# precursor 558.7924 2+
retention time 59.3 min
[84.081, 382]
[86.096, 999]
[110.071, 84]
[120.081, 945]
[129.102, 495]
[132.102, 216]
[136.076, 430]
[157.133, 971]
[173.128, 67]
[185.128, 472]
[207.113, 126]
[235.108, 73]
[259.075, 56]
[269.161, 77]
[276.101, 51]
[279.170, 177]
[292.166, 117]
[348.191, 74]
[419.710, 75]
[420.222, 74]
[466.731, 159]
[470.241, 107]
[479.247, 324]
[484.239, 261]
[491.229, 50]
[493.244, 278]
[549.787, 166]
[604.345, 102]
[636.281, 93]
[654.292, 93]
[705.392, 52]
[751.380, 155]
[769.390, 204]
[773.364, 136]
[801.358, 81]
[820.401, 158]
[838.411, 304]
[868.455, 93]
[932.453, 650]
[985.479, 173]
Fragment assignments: 84.081 -> imm(K-NH3), 86.096 -> imm(L/I), 120.081 -> imm(F), 132.102 -> y1+, 136.076 -> imm(Y), 157.133 -> a2+, 185.128 -> b2+, 207.113 -> internal SF-CO, 235.108 -> internal SF, 276.101 -> internal QM[+15.9949], 279.170 -> y2+, 292.166 -> internal YK, 348.191 -> b3+, 419.710 -> b7++, 420.222 -> internal YKQ, 466.731 -> y7++, 484.239 -> b8-H2O++, 491.229 -> internal KQM[+15.9949]S, 493.244 -> b8++, 549.787 -> precursor-H2O++, 604.345 -> b5+, 705.392 -> y6-CH4SO+, 751.380 -> b6+, 769.390 -> y6+, 820.401 -> b7-H2O+, 838.411 -> b7+, 868.455 -> y7-CH4SO+, 932.453 -> y7+, 985.479 -> b8+
Proposed sequence: ALYKQM[+15.9949]SFL
P(correct): 0.99
Elemental formula: C52H81N11O14S | Calculated monoisotopic mass: 1115.5685 Da | Intensity explained: 83%

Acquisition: Species of origin: Homo sapiens. Recorded for this sample: run type: fraction series; strain: SK-N-MC expressing HLA-A*02:01; material: cells; health: Ewing sarcoma; treatment: interferon gamma; dose: 100 IU/mL; time: 24 h; extract: HLA class I peptides (bb7.2 immunoprecipitation); fraction: 7. Prep note: protease digestion skipped. Instrument = Orbitrap Fusion; fragmentation = HCD.